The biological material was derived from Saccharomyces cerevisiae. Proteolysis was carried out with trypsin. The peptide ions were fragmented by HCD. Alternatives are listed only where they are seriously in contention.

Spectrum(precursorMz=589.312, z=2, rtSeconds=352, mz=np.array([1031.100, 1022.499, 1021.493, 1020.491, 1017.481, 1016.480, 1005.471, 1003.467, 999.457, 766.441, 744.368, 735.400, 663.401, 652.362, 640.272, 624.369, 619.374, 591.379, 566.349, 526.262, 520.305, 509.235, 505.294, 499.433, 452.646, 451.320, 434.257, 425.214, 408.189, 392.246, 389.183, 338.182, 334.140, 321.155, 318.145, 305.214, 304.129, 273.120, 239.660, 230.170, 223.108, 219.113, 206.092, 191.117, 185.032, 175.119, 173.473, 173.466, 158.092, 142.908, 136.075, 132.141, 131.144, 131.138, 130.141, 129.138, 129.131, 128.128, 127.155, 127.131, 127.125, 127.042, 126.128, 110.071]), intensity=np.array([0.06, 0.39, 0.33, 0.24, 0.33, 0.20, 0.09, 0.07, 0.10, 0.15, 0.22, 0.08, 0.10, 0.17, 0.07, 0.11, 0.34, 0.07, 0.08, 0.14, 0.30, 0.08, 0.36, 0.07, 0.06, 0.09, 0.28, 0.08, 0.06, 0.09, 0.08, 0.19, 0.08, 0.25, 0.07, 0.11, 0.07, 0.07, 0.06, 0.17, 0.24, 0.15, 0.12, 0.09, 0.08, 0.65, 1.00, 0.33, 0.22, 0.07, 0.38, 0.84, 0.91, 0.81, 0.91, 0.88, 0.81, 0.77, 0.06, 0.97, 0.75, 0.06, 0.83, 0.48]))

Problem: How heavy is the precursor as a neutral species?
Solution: 1176.609 Da [(m/z − 1.00728) × 2].

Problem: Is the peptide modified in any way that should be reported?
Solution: Yes. To report: an iTRAQ 8-plex tag on the N-terminus.

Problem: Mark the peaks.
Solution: y1 (175.119), y2 (338.182), y3 (425.214), y4 (526.262), y6 (744.368), b1 (434.257), b2 (505.294), b3 (652.362), y1-17 (158.092), y2-17 (321.155), y3-17 (408.189), y4-17 (509.235), b4-18 (735.400), a3 (624.369), imm(Y) (136.075), cleaved tag (305.214)

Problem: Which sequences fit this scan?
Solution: [iTRAQ8plex]-EAFTSYR, probability 99%

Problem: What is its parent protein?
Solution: 25S rRNA (cytosine(2870)-C(5))-methyltransferase (NOP2, P40991), residues 511 to 517.

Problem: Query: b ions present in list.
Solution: b1, b2 and b3.